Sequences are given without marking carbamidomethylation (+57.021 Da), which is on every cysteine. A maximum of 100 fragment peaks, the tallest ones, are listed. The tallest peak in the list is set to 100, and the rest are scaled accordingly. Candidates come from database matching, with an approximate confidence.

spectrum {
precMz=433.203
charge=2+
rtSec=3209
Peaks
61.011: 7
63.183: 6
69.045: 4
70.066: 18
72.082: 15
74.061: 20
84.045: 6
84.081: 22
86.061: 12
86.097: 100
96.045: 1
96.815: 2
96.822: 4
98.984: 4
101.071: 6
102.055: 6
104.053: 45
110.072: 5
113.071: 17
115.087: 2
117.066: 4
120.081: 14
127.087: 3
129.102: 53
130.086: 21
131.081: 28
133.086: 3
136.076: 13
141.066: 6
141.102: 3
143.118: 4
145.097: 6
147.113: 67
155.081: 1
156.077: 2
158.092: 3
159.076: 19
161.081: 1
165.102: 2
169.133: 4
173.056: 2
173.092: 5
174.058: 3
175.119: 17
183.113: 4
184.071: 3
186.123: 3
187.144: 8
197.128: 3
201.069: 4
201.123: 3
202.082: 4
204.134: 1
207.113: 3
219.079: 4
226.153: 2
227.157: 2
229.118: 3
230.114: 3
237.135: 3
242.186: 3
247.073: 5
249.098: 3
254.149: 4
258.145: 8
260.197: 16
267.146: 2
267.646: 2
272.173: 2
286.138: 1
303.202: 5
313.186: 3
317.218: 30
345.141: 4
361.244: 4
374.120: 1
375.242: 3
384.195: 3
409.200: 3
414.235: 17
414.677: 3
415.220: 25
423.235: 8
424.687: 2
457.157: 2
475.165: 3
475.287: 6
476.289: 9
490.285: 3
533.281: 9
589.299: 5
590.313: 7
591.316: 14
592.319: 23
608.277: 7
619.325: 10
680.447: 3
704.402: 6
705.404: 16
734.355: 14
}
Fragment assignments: {"86.097": "Imm-L/I", "147.113": "y1", "129.102": "y1-H2O", "104.053": "Imm-M", "84.081": "Imm-K-NH3", "130.086": "y1-NH3", "74.061": "Imm-T", "260.197": "y2", "734.355": "y6", "619.325": "y5", "102.055": "Imm-E", "84.045": "Imm-E-H2O", "247.073": "b2", "219.079": "a2", "361.244": "y3", "242.186": "y2-H2O", "237.135": "y4-NH3++", "475.165": "int. DEET", "490.285": "y4", "424.687": "precursor-NH3++", "374.120": "int. DEE"}
ID: MDEETLK
Confidence: 99%
Formula: C35H60N8O15S | Matched intensity: 44% | Bond coverage: 6 of 6 | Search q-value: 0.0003 | Residues the ladder does not order: none

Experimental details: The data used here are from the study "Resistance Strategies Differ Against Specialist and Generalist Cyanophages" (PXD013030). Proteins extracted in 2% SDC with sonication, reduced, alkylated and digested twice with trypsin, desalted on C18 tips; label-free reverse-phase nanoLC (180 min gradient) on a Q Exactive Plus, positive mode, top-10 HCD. Experimental condition: organism: Synechococcus; treatment: uninfected. Protein cleavage by trypsin. The peptide ions were fragmented by HCD.